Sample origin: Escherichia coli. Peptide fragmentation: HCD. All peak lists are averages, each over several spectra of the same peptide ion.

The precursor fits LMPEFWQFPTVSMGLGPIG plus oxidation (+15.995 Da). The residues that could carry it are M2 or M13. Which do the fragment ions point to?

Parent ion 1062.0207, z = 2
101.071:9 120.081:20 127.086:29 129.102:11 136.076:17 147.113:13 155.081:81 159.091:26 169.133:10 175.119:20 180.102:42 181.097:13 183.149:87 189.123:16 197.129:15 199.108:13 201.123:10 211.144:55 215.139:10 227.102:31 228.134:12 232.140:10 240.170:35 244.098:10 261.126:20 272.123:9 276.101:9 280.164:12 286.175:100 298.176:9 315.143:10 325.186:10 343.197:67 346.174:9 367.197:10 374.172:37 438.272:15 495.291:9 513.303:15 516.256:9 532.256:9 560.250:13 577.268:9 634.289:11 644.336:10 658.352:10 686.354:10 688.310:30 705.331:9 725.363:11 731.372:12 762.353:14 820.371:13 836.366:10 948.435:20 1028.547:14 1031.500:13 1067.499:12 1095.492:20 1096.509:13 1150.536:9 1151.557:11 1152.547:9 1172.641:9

Ion evidence (b2 at 261.126, b7 at 948.435 and b8 at 1095.492) fits M2, not M13. The modification sits at M2, so the peptide is LM[Oxidation]PEFWQFPTVSMGLGPIG.

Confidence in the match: 99%
Fragment matches: immonium Q = 101.071, immonium F = 120.081, immonium W = 159.091, y2 = 189.123, b2-CH4SO = 197.129, int GLG = 228.134, b2 = 261.126, int SMG = 276.101, int PTV-H2O = 280.164, y3 = 286.175, int PTV = 298.176, y4-H2O = 325.186, y4 = 343.197, int FPT = 346.174, int PEF = 374.172, y6 = 513.303, int PEFW = 560.250, b5 = 634.289, y7 = 644.336, int PEFWQ = 688.310, y8 = 731.372, b6 = 820.371, b7 = 948.435, y11 = 1028.547, b8-CH4SO = 1031.500, a8 = 1067.499, b8 = 1095.492, b8 isotope = 1096.509